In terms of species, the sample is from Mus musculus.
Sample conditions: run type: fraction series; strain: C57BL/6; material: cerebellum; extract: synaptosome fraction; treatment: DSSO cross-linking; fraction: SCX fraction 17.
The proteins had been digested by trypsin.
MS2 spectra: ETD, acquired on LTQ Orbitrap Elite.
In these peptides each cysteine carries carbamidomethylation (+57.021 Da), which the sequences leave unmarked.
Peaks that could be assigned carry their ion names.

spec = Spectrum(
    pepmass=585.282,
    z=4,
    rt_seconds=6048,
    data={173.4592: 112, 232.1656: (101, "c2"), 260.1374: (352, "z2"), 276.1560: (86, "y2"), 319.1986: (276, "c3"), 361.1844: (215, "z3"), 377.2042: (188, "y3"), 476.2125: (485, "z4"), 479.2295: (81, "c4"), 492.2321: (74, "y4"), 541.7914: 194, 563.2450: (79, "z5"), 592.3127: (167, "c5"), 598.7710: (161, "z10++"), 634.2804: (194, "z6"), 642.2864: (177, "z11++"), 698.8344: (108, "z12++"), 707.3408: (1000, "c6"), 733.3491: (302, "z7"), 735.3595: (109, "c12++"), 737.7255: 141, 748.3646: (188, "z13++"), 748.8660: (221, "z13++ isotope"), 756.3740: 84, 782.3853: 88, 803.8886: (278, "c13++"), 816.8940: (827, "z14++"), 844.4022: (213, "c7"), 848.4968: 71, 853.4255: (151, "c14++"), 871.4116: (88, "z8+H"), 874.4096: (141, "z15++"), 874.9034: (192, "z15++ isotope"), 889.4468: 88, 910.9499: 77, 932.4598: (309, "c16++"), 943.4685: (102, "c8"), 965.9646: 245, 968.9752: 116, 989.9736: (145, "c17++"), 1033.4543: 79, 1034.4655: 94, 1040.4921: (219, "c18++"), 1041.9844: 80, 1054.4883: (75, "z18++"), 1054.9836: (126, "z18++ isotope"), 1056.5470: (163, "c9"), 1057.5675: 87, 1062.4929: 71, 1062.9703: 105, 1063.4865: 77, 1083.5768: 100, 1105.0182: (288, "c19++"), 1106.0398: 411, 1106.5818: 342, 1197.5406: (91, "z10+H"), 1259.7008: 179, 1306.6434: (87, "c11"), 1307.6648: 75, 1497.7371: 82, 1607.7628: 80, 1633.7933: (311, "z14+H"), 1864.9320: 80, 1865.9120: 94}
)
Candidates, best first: {"TLSCLDHVISYYHVASDTEK": "99%"}
PTMs: only the fixed ones | Molecular formula: C102H156N26O35S | Theoretical neutral mass: 2337.0947 Da | Share of listed intensity explained: 72% | Stretches of unproven order: T1-L2